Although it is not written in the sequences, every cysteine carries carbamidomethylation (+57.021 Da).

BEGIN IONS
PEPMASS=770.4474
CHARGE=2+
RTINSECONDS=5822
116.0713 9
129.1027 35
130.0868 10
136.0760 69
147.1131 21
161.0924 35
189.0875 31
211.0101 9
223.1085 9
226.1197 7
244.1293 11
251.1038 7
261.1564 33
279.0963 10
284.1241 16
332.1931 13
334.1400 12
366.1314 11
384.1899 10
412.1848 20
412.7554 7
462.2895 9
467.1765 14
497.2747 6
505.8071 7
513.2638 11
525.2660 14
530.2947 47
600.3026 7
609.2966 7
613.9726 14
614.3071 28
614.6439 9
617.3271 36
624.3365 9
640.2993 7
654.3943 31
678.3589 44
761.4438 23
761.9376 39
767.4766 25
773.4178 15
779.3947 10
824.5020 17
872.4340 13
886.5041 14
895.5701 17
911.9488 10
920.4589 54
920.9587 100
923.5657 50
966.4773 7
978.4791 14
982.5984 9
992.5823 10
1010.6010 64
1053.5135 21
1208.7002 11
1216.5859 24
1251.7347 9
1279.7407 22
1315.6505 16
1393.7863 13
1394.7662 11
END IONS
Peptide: REAALILGVSPTANK [99%]
Modified residues: none
Error: +1.4 ppm
Matched intensity: 46%
Bonds covered: 8 of 14
Source protein: Mitochondrial import inner membrane translocase subunit TIM14 (Dnajc19, Q9CQV7)
Location: 61-75
Measured neutral mass: 1538.880 Da
What each peak is:
129.1027  y1-H2O
130.0868  y1-NH3
147.1131  y1
244.1293  y2-NH3
261.1564  y2
332.1931  y3
384.1899  internal PTAN
412.7554  b8 2+
462.2895  b9 2+
505.8071  b10 2+
513.2638  y5-NH3
530.2947  y5
600.3026  y6-NH3
617.3271  y6
654.3943  b6
761.4438  precursor-H2O 2+
761.9376  precursor-NH3 2+
767.4766  b7
773.4178  y8
824.5020  b8
886.5041  y9
895.5701  a9
923.5657  b9
992.5823  b10-H2O
1010.6010  b10
1208.7002  b12
1279.7407  b13
1393.7863  b14

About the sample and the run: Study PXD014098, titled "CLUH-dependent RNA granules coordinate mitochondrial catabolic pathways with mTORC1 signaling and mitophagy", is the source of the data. The sample derives from Mus musculus. Proteins extracted in 4% SDS, acetone precipitated, reduced/alkylated, LysC/trypsin digested, SDB-RPS StageTip desalted; Easy nLC 1000 with 50 cm C18 column, 240 min gradient, Q Exactive Plus DDA top10 HCD; MaxQuant LFQ. Conditions of this sample: material: primary hepatocytes; genotype: liver-specific Cluh knockout. Proteins were subjected to digestion with trypsin. Ions fragmented via HCD.